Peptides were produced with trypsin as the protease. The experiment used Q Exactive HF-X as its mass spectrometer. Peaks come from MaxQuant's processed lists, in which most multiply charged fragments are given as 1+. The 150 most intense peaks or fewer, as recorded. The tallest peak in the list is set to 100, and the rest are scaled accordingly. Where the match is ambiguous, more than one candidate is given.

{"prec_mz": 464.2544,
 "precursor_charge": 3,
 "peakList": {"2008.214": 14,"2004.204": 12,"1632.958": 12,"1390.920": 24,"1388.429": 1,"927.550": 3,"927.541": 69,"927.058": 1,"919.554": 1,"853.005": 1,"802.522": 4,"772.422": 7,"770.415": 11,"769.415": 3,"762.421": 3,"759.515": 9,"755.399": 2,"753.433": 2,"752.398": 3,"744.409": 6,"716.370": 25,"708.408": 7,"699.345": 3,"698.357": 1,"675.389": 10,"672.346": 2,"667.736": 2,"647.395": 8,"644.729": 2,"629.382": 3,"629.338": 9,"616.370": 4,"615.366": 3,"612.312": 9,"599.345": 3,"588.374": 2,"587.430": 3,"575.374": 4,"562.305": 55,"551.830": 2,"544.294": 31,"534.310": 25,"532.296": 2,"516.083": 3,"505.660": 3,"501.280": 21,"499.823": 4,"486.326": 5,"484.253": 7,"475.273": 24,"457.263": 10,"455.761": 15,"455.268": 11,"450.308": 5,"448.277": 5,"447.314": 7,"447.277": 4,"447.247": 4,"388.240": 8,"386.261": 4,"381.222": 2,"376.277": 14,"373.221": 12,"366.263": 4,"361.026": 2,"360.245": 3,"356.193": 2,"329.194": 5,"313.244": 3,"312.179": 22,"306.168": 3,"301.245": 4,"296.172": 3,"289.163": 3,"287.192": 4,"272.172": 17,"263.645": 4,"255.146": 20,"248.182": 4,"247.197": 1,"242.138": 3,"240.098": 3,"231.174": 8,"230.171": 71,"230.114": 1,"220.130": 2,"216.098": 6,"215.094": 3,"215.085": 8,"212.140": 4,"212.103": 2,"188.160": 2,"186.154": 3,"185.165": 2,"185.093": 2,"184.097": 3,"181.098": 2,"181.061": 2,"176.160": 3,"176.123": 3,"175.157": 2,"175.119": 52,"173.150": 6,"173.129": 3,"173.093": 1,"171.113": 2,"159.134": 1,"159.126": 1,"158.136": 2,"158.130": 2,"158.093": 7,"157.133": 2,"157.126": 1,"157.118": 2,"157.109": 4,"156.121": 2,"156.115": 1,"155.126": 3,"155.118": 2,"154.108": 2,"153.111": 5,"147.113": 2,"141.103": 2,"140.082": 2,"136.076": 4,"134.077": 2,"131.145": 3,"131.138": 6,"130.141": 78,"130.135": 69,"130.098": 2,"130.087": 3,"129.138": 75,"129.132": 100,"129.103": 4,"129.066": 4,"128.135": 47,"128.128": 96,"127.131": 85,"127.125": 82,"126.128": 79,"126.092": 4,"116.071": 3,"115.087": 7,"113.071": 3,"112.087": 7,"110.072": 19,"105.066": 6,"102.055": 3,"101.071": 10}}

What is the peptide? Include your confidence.
1. [+229.1629]-GTSSLSQQTPR - 99%

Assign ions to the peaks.
129.13	reporter
128.13	reporter
127.13	reporter
127.13	reporter
126.13	reporter
130.14	reporter
129.14	reporter
230.17	whole tag
130.14	reporter
562.31	b4+
175.12	y1+
128.14	reporter
544.29	b4-H2O+
534.31	a4+
716.37	y6+
475.27	b3+
501.28	y4+
255.15	y2-NH3+
272.17	y2+
373.22	y3+
675.39	b5+
101.07	immonium Q
457.26	b3-H2O+
612.31	y5-NH3+
629.34	y5+
647.40	a5+
388.24	b2+
231.17	whole tag 13C
112.09	immonium R-NH3
158.09	y1-NH3+
484.25	y4-NH3+
744.41	b6-H2O+
131.14	reporter
447.28	a3+
287.19	b1+
157.11	y1-H2O+
131.15	reporter
699.35	y6-NH3+
176.12	y1+ 13C
306.17	y5-H2O++
762.42	b6+
242.14	y4-H2O++
360.25	a2+
356.19	y3-NH3+
698.36	y6-H2O+

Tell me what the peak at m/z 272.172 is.
The m/z 272.172 peak is y2+, meaning the last 2 residues (PR), charge 1+.